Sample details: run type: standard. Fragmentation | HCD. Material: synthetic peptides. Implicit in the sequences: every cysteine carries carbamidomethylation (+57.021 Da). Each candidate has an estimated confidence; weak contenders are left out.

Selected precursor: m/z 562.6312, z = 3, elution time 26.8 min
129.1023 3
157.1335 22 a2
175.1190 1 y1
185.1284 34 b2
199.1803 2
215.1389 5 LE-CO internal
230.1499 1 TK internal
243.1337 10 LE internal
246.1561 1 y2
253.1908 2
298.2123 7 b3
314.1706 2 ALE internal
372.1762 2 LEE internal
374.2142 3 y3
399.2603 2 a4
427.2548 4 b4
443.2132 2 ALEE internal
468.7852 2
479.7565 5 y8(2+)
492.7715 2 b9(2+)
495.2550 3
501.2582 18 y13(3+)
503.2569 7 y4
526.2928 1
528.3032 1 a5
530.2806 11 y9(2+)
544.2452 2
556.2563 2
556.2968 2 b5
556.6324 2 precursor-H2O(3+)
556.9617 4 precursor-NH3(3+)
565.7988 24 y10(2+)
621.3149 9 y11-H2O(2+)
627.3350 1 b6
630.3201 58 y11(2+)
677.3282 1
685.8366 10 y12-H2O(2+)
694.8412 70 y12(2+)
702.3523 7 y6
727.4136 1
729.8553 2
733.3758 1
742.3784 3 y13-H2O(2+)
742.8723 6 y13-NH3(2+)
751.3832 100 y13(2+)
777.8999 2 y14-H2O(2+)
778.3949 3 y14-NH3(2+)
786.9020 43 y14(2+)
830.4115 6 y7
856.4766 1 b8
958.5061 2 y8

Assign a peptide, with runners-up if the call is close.
LALEEATKQAQEQAR
Est. probability: 99%